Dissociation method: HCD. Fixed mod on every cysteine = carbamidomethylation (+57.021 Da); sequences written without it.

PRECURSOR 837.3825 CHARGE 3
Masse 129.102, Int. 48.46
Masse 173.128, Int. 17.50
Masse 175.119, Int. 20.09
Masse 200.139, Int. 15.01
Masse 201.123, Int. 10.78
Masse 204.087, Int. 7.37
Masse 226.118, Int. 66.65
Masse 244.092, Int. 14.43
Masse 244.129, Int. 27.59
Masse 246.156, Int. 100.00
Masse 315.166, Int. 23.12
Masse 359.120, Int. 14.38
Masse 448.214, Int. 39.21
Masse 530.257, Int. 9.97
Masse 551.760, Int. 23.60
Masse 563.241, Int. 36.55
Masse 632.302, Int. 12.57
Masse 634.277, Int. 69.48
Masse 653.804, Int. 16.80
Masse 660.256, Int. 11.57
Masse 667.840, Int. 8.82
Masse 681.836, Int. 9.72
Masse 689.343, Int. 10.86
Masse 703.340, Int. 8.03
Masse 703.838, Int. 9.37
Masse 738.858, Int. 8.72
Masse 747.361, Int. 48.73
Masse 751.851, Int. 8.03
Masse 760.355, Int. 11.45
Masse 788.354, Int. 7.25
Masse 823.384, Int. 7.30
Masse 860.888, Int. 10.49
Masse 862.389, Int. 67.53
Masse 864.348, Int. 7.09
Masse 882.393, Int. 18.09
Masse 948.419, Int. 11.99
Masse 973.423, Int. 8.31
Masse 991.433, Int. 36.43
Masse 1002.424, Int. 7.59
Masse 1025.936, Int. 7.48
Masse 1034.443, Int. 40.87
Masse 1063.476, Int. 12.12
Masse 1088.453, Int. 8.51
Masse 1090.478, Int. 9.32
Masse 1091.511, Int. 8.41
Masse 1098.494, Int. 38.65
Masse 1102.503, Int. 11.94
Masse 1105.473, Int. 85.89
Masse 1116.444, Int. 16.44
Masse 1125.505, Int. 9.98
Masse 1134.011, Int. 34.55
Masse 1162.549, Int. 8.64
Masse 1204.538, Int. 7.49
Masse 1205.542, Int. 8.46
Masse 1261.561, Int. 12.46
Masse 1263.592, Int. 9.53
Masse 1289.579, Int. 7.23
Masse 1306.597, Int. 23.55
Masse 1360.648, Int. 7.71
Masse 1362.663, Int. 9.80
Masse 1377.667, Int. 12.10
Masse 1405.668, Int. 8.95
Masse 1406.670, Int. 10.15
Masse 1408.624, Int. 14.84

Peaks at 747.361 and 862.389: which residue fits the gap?
The difference is 115.028, which corresponds to aspartate (D), residue mass 115.027.

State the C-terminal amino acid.
Residue: arginine (R).

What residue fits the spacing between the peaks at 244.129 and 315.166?
The spacing of 71.037 matches alanine (A), whose residue mass is 71.037.

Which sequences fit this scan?
[Carbamyl]-SLAKGDRSEDFGVNEDLADSDAR - near certain

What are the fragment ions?
y1: 175.119
int. AK: 200.139
b2-H2O: 226.118
int. NE: 244.092
b2: 244.129
y2: 246.156
b3: 315.166
int. NED: 359.120
y4: 448.214
b10 2+: 551.760
y5: 563.241
y6: 634.277
b12 2+: 653.804
b13 2+: 703.340
b13 2+ iso1: 703.838
y7: 747.361
b14-NH3 2+: 751.851
b14 2+: 760.355
y8: 862.389
b16 2+: 882.393
y17 2+: 948.419
y9-H2O: 973.423
y9: 991.433
y19-NH3 2+: 1025.936
y19 2+: 1034.443
y10-NH3: 1088.453
y20 2+: 1098.494
b10: 1102.503
y10: 1105.473
y21-NH3 2+: 1125.505
y21 2+: 1134.011
y11: 1204.538
y11 iso1: 1205.542
y12: 1261.561
b12-NH3: 1289.579
b12: 1306.597
a13: 1377.667
b13: 1405.668
b13 iso1: 1406.670
y13: 1408.624

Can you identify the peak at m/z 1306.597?
The signal at m/z 1306.597 corresponds to b12, namely the first 12 residues (SLAKGDRSEDFG), charge 1+.

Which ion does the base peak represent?
The identity of the m/z 246.156 peak is y2: the last 2 residues (AR), charge 1+.

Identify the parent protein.
Annexin A1 (ANXA1, P04083), residues 182 to 204.